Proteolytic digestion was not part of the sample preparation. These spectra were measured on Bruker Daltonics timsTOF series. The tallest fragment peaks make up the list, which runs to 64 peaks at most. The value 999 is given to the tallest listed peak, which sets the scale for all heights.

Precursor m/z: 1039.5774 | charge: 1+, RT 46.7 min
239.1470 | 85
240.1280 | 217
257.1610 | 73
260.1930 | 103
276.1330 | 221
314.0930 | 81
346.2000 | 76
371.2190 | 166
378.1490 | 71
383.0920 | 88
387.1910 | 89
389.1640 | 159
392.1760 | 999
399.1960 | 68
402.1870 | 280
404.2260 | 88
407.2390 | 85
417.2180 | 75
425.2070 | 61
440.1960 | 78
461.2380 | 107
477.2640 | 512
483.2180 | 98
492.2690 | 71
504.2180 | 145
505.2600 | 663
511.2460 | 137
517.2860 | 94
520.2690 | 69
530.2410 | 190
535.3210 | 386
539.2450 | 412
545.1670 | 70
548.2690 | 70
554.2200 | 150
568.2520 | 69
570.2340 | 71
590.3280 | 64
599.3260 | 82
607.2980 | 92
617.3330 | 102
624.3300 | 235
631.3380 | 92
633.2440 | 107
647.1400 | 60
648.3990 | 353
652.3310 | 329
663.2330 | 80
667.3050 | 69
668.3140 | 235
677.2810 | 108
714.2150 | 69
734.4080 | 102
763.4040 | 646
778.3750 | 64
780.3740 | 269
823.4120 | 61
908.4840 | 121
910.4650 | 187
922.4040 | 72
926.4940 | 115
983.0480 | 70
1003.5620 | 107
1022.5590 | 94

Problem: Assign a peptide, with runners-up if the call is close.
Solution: IYDIFQKL
Confidence in the match: 99%

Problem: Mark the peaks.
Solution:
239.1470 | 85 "?"
240.1280 | 217 "?"
257.1610 | 73 "?"
260.1930 | 103 "y2"
276.1330 | 221 "?"
314.0930 | 81 "?"
346.2000 | 76 "?"
371.2190 | 166 "?"
378.1490 | 71 "?"
383.0920 | 88 "?"
387.1910 | 89 "?"
389.1640 | 159 "?"
392.1760 | 999 "b3"
399.1960 | 68 "?"
402.1870 | 280 "?"
404.2260 | 88 "internal-FQK"
407.2390 | 85 "?"
417.2180 | 75 "?"
425.2070 | 61 "?"
440.1960 | 78 "?"
461.2380 | 107 "?"
477.2640 | 512 "a4"
483.2180 | 98 "?"
492.2690 | 71 "?"
504.2180 | 145 "?"
505.2600 | 663 "b4"
511.2460 | 137 "?"
517.2860 | 94 "?"
520.2690 | 69 "?"
530.2410 | 190 "?"
535.3210 | 386 "y4"
539.2450 | 412 "internal-YDIF"
545.1670 | 70 "?"
548.2690 | 70 "?"
554.2200 | 150 "?"
568.2520 | 69 "?"
570.2340 | 71 "?"
590.3280 | 64 "?"
599.3260 | 82 "?"
607.2980 | 92 "?"
617.3330 | 102 "?"
624.3300 | 235 "a5"
631.3380 | 92 "?"
633.2440 | 107 "?"
647.1400 | 60 "?"
648.3990 | 353 "y5"
652.3310 | 329 "b5"
663.2330 | 80 "?"
667.3050 | 69 "?"
668.3140 | 235 "?"
677.2810 | 108 "?"
714.2150 | 69 "?"
734.4080 | 102 "?"
763.4040 | 646 "y6"
778.3750 | 64 "?"
780.3740 | 269 "b6"
823.4120 | 61 "?"
908.4840 | 121 "b7"
910.4650 | 187 "?"
922.4040 | 72 "?"
926.4940 | 115 "y7"
983.0480 | 70 "?"
1003.5620 | 107 "?"
1022.5590 | 94 "parent-NH3"